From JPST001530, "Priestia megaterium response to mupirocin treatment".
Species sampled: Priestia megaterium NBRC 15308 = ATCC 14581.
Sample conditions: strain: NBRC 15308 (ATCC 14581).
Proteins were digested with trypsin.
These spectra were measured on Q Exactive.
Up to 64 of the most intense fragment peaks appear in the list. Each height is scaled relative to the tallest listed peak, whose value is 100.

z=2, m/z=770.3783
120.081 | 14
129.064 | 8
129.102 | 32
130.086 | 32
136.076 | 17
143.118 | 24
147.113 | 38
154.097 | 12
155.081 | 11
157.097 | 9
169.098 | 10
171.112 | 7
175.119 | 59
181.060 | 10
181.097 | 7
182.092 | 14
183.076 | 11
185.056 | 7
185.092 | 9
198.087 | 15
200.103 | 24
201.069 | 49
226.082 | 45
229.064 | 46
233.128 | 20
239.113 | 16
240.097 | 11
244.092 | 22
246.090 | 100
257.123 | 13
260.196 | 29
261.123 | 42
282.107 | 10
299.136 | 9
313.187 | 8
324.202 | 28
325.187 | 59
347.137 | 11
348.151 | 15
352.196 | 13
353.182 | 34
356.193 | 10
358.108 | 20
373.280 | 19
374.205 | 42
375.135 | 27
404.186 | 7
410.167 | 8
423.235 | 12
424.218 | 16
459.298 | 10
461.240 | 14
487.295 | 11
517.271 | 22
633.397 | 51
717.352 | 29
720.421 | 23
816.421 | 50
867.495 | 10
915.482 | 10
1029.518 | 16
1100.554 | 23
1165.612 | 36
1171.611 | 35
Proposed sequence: MNEPSNFSPYLIK (prob. 0.99)
Modifications: none; Theoretical neutral mass: 1538.7439 Da; Matched intensity: 39%; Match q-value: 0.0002; Source protein: Uncharacterized protein (BG04_5385, A0A0B6AMW6); Position in protein: 1-13; Order taken from the database: M1-N2, P4-N6, P9-Y10
Ion assignments: immonium F 120.081, y1-18 129.102, y1-17 130.086, immonium Y 136.076, y1 147.113, b2-17 229.064, b2 246.090, y2 260.196, int. PSN 299.136, a3 347.137, b3-17 358.108, y3 373.280, int. PYL 374.205, b3 375.135, int. SPYL 461.240, y5 633.397, y6 720.421, y7 867.495, y10 1165.612